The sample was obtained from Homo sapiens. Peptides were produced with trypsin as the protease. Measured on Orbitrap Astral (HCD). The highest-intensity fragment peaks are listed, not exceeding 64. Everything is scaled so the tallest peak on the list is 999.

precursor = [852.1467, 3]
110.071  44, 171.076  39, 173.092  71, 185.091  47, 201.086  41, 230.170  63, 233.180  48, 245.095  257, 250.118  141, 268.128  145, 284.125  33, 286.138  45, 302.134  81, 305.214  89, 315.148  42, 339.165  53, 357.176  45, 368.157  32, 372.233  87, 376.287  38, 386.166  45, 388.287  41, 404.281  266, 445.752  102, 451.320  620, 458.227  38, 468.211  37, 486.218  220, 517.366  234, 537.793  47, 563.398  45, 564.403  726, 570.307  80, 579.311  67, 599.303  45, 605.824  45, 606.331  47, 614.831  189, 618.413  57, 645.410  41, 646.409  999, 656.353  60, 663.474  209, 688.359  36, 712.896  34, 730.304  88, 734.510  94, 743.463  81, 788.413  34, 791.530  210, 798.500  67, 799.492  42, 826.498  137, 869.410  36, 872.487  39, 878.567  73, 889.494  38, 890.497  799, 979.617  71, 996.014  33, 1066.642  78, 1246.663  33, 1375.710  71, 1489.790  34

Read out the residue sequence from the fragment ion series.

The uncharged mass of the precursor at m/z 852.1467 (3+) is 2553.418 Da.

For the y series, read from the C-terminus and start from water plus a proton (19.018):
y1 451.320: +432.302 = K(+304.21)
y2 564.403: +113.083 = L/I
y3 663.474: +99.071 = V
y4 734.510: +71.036 = A
y5 791.530: +57.020 = G
y6 878.567: +87.037 = S
y7 979.617: +101.050 = T
y8 1066.642: +87.025 = S
From the end of the y ladder to the whole peptide (MH+): 1487.78 = a gap that this step does not resolve

b series (read from the N-terminus; start 1.007, a proton):
b1 404.281: +403.274 = V with the terminal +304.21
b2 517.366: +113.085 = L/I
b3 646.409: +129.043 = E
b4 743.463: +97.054 = P
b5 890.497: +147.034 = M(+15.99)
b ion 1246.663: +356.166 = a gap that this step does not resolve
b ion 1375.710: +129.047 = E

Joining the ladders at b 1375.710 and y 1066.642: 113.08 = L/I

Putting the steps together: (tmtpro)-VLEPM(ox)<356.166>ELSTSGAVLK(tmtpro). This is not a full sequence. Any L could be I.

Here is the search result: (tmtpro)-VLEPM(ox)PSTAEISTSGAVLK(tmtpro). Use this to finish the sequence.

356.166: PSTA, 356.170 by calculation
Total: 2553.422 Da calculated, 2553.418 Da from the precursor.

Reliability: confident, 99%
Peak annotations: int(TA) at 173.092; int(PS) at 185.091; int(AE) at 201.086; int(PM(ox)) at 245.095; int(PST-H2O) at 268.128; int(TAE-H2O) at 284.125; int(PST) at 286.138; int(TAE) at 302.134; cleaved tag at 305.214; int(PSTA) at 357.176; a1 at 376.287; b1 at 404.281; y1 at 451.320; int(PSTAE) at 486.218; b2 at 517.366; y2 at 564.403; int(PSTAEI) at 599.303; a3 at 618.413; b3 at 646.409; y3 at 663.474; y4 at 734.510; b4 at 743.463; y5 at 791.530; b5-CH4SO at 826.498; b5-H2O at 872.487; y6 at 878.567; b5 at 890.497; y7 at 979.617; y8 at 1066.642; b9 at 1246.663; b10 at 1375.710